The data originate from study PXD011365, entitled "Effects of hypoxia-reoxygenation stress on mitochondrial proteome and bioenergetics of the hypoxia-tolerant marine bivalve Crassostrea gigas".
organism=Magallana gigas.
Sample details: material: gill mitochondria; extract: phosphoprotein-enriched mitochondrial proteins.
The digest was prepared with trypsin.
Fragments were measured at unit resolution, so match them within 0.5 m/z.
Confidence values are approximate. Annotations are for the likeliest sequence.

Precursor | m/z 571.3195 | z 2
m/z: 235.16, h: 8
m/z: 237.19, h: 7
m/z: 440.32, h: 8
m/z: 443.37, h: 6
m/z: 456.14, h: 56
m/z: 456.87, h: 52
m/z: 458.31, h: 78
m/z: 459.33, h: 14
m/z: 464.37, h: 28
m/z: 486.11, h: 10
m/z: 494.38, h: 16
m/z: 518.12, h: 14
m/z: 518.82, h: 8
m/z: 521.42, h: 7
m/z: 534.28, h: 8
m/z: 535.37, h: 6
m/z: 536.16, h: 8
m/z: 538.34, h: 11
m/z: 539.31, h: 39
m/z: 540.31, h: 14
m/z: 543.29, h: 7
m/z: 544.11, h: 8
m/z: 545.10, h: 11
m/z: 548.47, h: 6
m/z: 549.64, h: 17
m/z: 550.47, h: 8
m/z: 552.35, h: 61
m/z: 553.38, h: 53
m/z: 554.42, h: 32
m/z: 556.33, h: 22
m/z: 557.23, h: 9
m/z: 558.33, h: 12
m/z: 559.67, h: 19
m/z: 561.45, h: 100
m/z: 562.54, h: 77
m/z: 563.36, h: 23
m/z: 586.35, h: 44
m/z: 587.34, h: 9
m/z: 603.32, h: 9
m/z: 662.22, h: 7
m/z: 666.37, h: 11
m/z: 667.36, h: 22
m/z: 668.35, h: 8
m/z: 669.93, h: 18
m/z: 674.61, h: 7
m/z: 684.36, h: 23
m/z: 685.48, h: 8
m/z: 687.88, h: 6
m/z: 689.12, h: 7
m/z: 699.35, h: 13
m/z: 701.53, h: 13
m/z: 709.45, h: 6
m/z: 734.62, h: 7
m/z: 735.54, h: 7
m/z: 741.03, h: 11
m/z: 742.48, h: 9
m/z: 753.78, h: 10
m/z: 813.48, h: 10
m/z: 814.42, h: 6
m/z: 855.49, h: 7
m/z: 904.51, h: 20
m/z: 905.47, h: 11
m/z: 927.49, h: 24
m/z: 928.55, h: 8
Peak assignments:
458.31	y4
586.35	y5
699.35	y6
813.48	y7
927.49	y8
464.37	y8(2+)
443.37	b4
556.33	b5
684.36	b6
440.32	y4-H2O
538.34	b5-H2O
539.31	b5-NH3
666.37	b6-H2O
667.36	b6-NH3
459.33	y4 M+1
540.31	b5-NH3 M+1
557.23	b5 M+1
587.34	y5 M+1
668.35	b6-NH3 M+1
685.48	b6 M+1
814.42	y7 M+1
928.55	y8 M+1
Rank 1: TLNNLQPVSR, 99%
Mods: none; Formula: C48H84N16O16; Calculated mass: 1140.6251 Da; Error: -0.6 ppm; Share of listed intensity explained: 34%; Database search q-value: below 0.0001; Measured neutral mass: 1140.624 Da